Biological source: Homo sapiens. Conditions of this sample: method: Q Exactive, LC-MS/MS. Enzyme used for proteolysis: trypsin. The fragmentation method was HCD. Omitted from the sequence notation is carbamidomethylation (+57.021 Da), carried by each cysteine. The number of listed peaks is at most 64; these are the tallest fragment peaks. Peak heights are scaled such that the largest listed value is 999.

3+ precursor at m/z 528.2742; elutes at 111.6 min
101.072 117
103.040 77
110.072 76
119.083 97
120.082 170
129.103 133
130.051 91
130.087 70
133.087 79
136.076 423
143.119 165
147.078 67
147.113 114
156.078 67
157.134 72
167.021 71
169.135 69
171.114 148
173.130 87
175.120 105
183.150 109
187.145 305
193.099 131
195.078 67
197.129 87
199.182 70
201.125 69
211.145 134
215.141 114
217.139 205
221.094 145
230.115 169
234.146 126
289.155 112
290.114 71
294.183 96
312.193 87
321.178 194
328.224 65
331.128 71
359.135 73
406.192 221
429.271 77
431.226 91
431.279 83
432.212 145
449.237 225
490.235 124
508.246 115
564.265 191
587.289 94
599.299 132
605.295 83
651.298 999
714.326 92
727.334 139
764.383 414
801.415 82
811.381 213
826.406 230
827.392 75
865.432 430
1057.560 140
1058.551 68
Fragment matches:
147.11  y(1) +K
234.15  y(2) +S
321.18  y(3) +S
449.24  y(4) +Q
564.27  y(5) +D
651.30  y(6) +S
764.38  y(7) +L
865.43  y(8) +T
171.11  b(2) +IG
508.25  b(5) +YSS
605.30  b(6) +P
129.10  y(1)-H2O
130.09  y(1)-NH3
431.23  y(4)-H2O
432.21  y(4)-NH3
1057.56  y(10)-H2O
1058.55  y(10)-NH3
490.24  b(5)-H2O
587.29  b(6)-H2O
801.42  b(8)-H2O
143.12  a(2)
173.13  internal LS-CO
183.15  internal PL-CO
187.15  internal LT-CO
193.10  internal GY-CO
197.13  internal LT-H2O
201.13  internal LS
211.15  internal PL
215.14  internal LT
221.09  internal GY
294.18  internal PLT-H2O
312.19  internal PLT
328.22  internal LTL
331.13  internal SDQ
101.07  imm. Q
136.08  imm. Y
Best match: IGYSSPLTLSDQSSK [confident]
Elemental formula: C68H111N17O26
Theoretical neutral mass: 1581.7886 Da
Intensity explained: 67%
Precursor neutral mass: 1581.801 Da
Order taken from the database: I1-G2, Y3-S5